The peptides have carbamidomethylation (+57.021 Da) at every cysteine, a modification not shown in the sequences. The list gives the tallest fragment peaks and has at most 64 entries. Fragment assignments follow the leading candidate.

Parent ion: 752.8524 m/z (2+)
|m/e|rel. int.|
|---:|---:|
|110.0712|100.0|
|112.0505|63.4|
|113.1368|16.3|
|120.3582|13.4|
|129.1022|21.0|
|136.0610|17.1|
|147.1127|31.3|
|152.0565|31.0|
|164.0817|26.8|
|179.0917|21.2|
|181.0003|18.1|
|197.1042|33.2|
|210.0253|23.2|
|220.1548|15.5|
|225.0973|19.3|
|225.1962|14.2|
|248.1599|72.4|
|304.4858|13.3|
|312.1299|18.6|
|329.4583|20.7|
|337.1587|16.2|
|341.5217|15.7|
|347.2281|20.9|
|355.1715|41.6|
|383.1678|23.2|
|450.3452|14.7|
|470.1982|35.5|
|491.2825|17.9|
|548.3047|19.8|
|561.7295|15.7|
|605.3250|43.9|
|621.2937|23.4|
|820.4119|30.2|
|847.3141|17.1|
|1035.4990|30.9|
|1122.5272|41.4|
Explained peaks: 110.0712 immonium H; 248.1599 y2; 605.3250 y7; 355.1715 a4; 1122.5272 y12; 470.1982 b5; 197.1042 internal SH-CO; 147.1127 y1; 1035.4990 y11; 820.4119 y9; 621.2937 y13-H2O 2+; 383.1678 b4; 129.1022 y1-H2O; 347.2281 y3; 548.3047 y6; 225.0973 internal SH; 312.1299 internal SSH; 491.2825 y5
Putative peptide: ASSHSSQSQGGGSVTK (prob. 0.99)
Elemental formula: C58H97N21O26
Theoretical neutral mass: 1503.6914 Da
Share of listed intensity explained: 63%
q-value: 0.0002
Protein match: Prelamin-A/C (Lmna, P48678)
Location: 402-417
Measured neutral mass: 1503.690 Da
Order taken from the database: A1-H4, S6-Q7, S8-Q9, G12-S13

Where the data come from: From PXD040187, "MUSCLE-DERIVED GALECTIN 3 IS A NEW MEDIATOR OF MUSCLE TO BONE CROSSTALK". Species sampled: Mus musculus. Protease for the digest: trypsin. Instrument used: Q Exactive.